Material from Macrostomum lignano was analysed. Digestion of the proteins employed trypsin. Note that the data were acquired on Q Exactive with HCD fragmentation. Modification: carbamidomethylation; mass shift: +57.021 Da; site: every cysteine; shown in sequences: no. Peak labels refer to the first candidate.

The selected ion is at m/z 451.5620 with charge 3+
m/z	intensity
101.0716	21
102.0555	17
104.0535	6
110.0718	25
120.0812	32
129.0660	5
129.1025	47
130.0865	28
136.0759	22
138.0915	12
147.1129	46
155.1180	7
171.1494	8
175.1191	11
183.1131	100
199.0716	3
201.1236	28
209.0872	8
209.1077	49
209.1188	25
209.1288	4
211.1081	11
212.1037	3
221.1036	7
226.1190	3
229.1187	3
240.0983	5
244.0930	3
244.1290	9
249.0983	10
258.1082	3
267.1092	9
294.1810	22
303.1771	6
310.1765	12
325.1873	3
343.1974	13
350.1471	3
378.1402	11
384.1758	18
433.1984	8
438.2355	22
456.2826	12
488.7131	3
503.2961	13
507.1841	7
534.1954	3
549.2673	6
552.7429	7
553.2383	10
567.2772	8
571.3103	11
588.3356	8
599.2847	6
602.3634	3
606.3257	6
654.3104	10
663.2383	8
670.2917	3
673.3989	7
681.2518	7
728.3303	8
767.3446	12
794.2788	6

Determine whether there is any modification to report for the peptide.
Nope.

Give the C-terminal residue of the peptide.
Lysine [K].

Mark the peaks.
- 101.0716: imm(Q)
- 102.0555: imm(E)
- 129.1025: y1-H2O
- 130.0865: y1-NH3
- 136.0759: imm(Y)
- 147.1129: y1
- 211.1081: y4-NH3++
- 226.1190: b2-H2O
- 240.0983: int EGA-H2O
- 244.1290: b2
- 258.1082: int EGA
- 310.1765: y2
- 325.1873: b3-H2O
- 343.1974: b3
- 438.2355: y4
- 456.2826: b4
- 549.2673: y5-H2O
- 567.2772: y5
- 571.3103: b5
- 654.3104: y6

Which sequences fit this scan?
KDVIDQSEGAYK
Chance of being right: 0.99
Other candidates: none close

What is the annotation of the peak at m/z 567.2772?
Ion y5 is the peak at m/z 567.2772: the last 5 residues (EGAYK), charge 1+.

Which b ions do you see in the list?
b2, b3, b4 and b5.

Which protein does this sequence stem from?
14-3-3 domain-containing protein (BOX15_Mlig010039g1, A0A267DBP9), residues 149 to 160; it is shared, with other genes numbering 2.